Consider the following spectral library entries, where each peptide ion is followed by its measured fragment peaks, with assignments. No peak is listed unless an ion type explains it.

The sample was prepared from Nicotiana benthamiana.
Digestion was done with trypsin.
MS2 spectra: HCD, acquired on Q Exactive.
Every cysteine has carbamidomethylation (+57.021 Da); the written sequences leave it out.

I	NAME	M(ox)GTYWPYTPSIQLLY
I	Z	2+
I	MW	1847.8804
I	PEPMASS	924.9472
m/e, Relative, annotation
159.091, 14.5, imm(W)
182.081, 17.8, y1
205.064, 29.6, b2
278.117, 9.3, a3
288.101, 22.9, b3-H2O
295.165, 32.1, y2
306.112, 14.4, b3
344.162, 9.2, int(PYT-H2O)
355.234, 20.7, int(IQL)
362.172, 18.1, int(PYT)
426.234, 100.0, int(PSIQ)
451.168, 17.2, b4-H2O
469.176, 17.6, b4
539.319, 39.0, int(PSIQL)
546.254, 12.8, int(PYTPS)
591.257, 25.6, b5-CH4SO
627.257, 33.4, a5
637.248, 29.4, b5-H2O
652.404, 16.7, int(PSIQLL)
655.252, 72.9, b5
833.471, 19.3, y7
915.372, 13.8, b7
998.412, 26.1, b8-H2O
1016.416, 51.0, b8
1182.499, 24.0, b10-H2O
1194.634, 9.0, y10
1200.507, 12.8, b10
1313.585, 14.4, b11
1441.639, 19.9, b12
Probability: 0.99

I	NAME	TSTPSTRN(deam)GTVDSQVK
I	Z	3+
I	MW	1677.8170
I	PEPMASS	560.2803
m/e, Relative, annotation
161.092, 15.0, a2
171.077, 14.9, b2-H2O
189.087, 13.9, b2
216.098, 2.6, int(SQ)
246.181, 8.7, y2
272.123, 11.8, b3-H2O
461.273, 14.2, y4
463.903, 14.6, y13 3+
557.270, 10.8, int(PSTRN(deam))
576.300, 9.1, y5
603.317, 4.2, y11 2+
614.288, 4.0, int(PSTRN(deam)G)
646.828, 19.5, y12 2+
686.349, 9.6, y13-H2O 2+
695.351, 100.0, y13 2+
745.875, 28.2, y14 2+
789.391, 14.1, y15 2+
833.438, 23.1, y8
Probability: 0.95